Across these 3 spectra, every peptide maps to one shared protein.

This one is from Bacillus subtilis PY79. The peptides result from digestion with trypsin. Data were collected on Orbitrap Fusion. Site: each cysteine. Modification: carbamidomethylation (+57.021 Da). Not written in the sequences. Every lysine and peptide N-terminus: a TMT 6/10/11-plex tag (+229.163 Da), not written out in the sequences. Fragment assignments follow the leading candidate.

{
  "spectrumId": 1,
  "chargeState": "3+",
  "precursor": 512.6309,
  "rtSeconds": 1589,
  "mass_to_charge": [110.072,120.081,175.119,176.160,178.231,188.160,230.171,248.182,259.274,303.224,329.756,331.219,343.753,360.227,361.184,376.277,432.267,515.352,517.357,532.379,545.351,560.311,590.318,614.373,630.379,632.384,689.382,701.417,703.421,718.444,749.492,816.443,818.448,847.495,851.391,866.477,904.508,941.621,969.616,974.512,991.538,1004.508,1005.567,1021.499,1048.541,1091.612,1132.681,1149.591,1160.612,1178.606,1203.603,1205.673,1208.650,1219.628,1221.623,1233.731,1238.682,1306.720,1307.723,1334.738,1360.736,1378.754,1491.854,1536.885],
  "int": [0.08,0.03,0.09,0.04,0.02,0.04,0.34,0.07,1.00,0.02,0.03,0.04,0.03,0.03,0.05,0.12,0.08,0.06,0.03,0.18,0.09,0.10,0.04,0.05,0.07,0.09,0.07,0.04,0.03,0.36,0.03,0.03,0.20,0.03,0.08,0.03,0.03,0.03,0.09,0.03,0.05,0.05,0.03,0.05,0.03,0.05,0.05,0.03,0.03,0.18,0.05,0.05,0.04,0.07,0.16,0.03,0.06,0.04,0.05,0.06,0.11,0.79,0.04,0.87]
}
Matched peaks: y1 +K = 376.277, y2 +R = 532.379, y4 +AD = 718.444, y6 +AD = 904.508, y7 +S = 991.538, y9 +TL = 1205.673, b1 +T = 331.219, b2 +T = 432.267, b3 +L = 545.351, b4 +S = 632.384, b5 +A = 703.421, b6 +D = 818.448, b8 +AD = 1004.508, b9 +R = 1160.612, y2-NH3 = 515.352, y3-NH3 = 630.379, y4-NH3 = 701.417, y5-NH3 = 816.443, y7-NH3 = 974.512, b4-H2O = 614.373, a1 = 303.224, a3 = 517.357, cleaved tag = 230.171
Interpretation: TTLSADADRK [99%]
Further peaks fit a co-eluting peptide: VKPGEYTER (3+, m/z 512.96): y1 = 175.119, y7 = 851.391, b5 = 969.616, b6 = 1132.681, y8 = 1208.650, b7 = 1233.731

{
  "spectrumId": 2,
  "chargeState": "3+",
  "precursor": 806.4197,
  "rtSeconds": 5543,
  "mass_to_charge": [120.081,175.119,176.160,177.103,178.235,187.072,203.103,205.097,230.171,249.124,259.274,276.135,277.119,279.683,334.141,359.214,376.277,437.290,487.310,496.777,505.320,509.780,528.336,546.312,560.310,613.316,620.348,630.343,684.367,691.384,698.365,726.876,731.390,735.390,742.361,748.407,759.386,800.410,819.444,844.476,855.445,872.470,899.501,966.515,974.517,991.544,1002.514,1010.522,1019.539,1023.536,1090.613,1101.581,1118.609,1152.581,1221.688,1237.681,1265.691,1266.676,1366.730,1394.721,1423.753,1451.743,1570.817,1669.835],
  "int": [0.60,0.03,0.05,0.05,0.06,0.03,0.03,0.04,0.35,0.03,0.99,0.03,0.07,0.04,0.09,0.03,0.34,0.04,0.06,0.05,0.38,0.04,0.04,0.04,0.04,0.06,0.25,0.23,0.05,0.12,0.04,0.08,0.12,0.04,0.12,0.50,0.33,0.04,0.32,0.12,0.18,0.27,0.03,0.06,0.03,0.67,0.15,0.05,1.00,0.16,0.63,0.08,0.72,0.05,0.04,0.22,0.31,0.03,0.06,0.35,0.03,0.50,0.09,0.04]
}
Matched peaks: y1 +K = 376.277, y2 +E = 505.320, y3 +D = 620.348, y4 +A = 691.384, y5 +G = 748.407, y6 +A = 819.444, y7 +F = 966.515, y8 +G = 1023.536, y9 +E = 1152.581, b1 +E = 359.214, b3 +RD = 630.343, b4 +E = 759.386, b5 +L = 872.470, b6 +F = 1019.539, b7 +V = 1118.609, b9 +FE = 1394.721, b10 +G = 1451.743, b12 +FA = 1669.835, y2-H2O = 487.310, b3-NH3 = 613.316, b4-NH3 = 742.361, b5-NH3 = 855.445, b6-NH3 = 1002.514, b7-NH3 = 1101.581, a4 = 731.390, a5 = 844.476, a6 = 991.544, a7 = 1090.613, a9 = 1366.730, a10 = 1423.753, parent-H2O 3+ = 800.410, internal GF-CO = 177.103, internal EG = 187.072, internal GF = 205.097, internal FE-CO = 249.124, internal GFA = 276.135, internal FE = 277.119, internal FEG = 334.141, Imm-F = 120.081, cleaved tag = 230.171
Interpretation: ERDELFVFEGFAGADEK [99%]

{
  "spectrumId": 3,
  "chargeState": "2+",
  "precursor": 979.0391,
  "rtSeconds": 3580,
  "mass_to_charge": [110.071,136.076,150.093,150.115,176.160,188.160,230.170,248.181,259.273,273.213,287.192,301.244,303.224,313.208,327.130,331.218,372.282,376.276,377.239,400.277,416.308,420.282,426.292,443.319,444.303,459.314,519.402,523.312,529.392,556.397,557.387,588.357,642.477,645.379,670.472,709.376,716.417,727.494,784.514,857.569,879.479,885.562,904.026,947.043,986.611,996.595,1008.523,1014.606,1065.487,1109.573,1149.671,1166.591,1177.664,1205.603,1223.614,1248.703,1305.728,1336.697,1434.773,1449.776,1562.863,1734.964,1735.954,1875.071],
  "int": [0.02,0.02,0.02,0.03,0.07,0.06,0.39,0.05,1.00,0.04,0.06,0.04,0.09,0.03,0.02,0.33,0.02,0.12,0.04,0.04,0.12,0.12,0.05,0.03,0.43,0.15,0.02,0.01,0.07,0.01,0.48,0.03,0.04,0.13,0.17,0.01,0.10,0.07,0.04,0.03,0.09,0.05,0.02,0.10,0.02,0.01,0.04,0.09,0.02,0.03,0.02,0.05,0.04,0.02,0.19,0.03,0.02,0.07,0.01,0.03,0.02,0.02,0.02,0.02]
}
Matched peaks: y1 +K = 376.276, y2 +M[+15.9949] = 523.312, y4 +GE = 709.376, b1 +T = 331.218, b2 +I = 444.303, b3 +L = 557.387, b4 +I = 670.472, b5 +G = 727.494, b6 +G = 784.514, b7 +T = 885.562, b8 +E = 1014.606, b9 +Y = 1177.664, b10 +A = 1248.703, b11 +G = 1305.728, b12 +E = 1434.773, y2-CH4SO = 459.314, y3-CH4SO = 588.357, y4-CH4SO = 645.379, y5-CH4SO = 716.417, y6-CH4SO = 879.479, y7-CH4SO = 1008.523, y8-CH4SO = 1109.573, y9-CH4SO = 1166.591, y10-CH4SO = 1223.614, y11-CH4SO = 1336.697, y12-CH4SO = 1449.776, y13-CH4SO = 1562.863, b2-H2O = 426.292, b8-H2O = 996.595, a1 = 303.224, a2 = 416.308, a3 = 529.392, a4 = 642.477, a7 = 857.569, a8 = 986.611, a9 = 1149.671, parent-CH4SO 2+ = 947.043, Imm-Y = 136.076, cleaved tag = 230.170
Interpretation: TILIGGTEYAGEM[+15.9949]K [99%]

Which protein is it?
Phosphoenolpyruvate carboxykinase (ATP) (pckA, P54418).

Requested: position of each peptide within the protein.
ERDELFVFEGFAGADEK (100-116), TILIGGTEYAGEMK (184-197), TTLSADADRK (240-249).

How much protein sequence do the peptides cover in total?
8% coverage, from 41 of 527 residues.